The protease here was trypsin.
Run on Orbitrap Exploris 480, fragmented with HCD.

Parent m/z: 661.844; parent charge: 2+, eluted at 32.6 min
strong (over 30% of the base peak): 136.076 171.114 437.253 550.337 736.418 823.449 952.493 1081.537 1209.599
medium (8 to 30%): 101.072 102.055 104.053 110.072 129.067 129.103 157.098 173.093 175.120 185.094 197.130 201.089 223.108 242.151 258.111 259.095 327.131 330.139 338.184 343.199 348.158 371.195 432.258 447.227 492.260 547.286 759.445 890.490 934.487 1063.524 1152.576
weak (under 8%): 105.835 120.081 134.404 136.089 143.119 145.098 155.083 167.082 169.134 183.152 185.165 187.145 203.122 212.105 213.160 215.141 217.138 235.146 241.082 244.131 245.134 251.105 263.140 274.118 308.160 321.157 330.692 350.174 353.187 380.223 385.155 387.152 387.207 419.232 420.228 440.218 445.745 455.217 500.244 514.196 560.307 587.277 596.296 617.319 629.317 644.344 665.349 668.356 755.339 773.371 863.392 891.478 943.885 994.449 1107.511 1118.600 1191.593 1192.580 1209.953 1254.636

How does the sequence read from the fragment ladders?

The 2+ precursor at m/z 661.844 corresponds to a neutral mass of 1321.673 Da.

y-ion series, C-terminus onward, starting at 19.018 (water plus a proton):
y1 175.120: +156.102 = R
y2 338.184: +163.064 = Y
y3 437.253: +99.069 = V
y4 550.337: +113.084 = L/I
y5 736.418: +186.081 = W
y6 823.449: +87.031 = S
y7 952.493: +129.044 = E
y8 1081.537: +129.044 = E
y9 1152.576: +71.039 = A
y10 1209.599: +57.023 = G
Subtract the last y ion from the whole peptide (MH+): 113.08 = L/I

b fragments, read from the N-terminus, starting with one proton (1.007):
b2 171.114: +170.107 = a gap consistent with A + V, or G + L/I
b3 242.151: +71.037 = A
b4 371.195: +129.044 = E

The matched sequence, LGAEESWIVYR, has a theoretical mass of 1321.667 Da. The ladders do not distinguish L from I.

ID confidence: confident, 99%
Fragment annotation: internal GA-CO at 101.07 | immonium E at 102.06 | internal GA at 129.07 | immonium Y at 136.08 | a2 at 143.12 | b2 at 171.11 | internal AE-CO at 173.09 | y1 at 175.12 | internal IV-CO at 185.17 | internal AE at 201.09 | internal IV at 213.16 | internal VY-CO at 235.15 | internal EE-H2O at 241.08 | b3 at 242.15 | internal GAE at 258.11 | internal EE at 259.10 | internal VY at 263.14 | internal SW at 274.12 | y2-NH3 at 321.16 | y2 at 338.18 | a4 at 343.20 | b4-H2O at 353.19 | b4 at 371.20 | internal GAEE at 387.15 | internal SWI at 387.21 | y3-NH3 at 420.23 | y3 at 437.25 | y4 at 550.34 | y10-H2O^2 at 596.30 | y5 at 736.42 | b7-H2O at 755.34 | y6 at 823.45 | y7-H2O at 934.49 | y7 at 952.49 | y8-H2O at 1063.52 | y8 at 1081.54 | y9 at 1152.58 | y10-H2O at 1191.59 | y10-NH3 at 1192.58 | y10 at 1209.60